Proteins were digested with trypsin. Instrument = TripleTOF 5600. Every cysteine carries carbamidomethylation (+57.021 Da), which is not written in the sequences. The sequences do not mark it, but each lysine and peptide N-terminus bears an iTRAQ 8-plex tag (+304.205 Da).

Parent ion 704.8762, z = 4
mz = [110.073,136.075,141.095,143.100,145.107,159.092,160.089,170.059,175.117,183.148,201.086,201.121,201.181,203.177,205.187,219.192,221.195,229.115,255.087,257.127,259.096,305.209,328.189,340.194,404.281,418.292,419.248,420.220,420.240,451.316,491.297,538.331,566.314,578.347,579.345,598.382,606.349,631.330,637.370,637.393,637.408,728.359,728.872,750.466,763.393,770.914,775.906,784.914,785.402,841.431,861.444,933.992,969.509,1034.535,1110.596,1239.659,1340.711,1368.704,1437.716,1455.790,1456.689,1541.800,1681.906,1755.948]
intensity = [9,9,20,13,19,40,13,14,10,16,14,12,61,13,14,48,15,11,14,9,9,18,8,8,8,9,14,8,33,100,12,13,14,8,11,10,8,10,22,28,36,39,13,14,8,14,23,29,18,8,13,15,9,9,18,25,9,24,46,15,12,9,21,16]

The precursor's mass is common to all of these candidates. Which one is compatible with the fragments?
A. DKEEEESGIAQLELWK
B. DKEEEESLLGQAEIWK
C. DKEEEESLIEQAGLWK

Option B: DKEEEESLLGQAEIWK. Matched b and y ions by option: 7 for A, 10 for B and 8 for C.

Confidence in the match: very strong, 99%
Fragment annotation: 159.092 = immonium W; 305.209 = whole tag; 420.240 = b1; 451.316 = y1; 491.297 = b3^2+; 637.393 = y2; 775.906 = b8-18^2+; 784.914 = b8^2+; 861.444 = b10-17^2+; 933.992 = b11^2+; 969.509 = b12^2+; 1239.659 = b5; 1340.711 = a6; 1368.704 = b6; 1437.716 = b7-18; 1681.906 = b9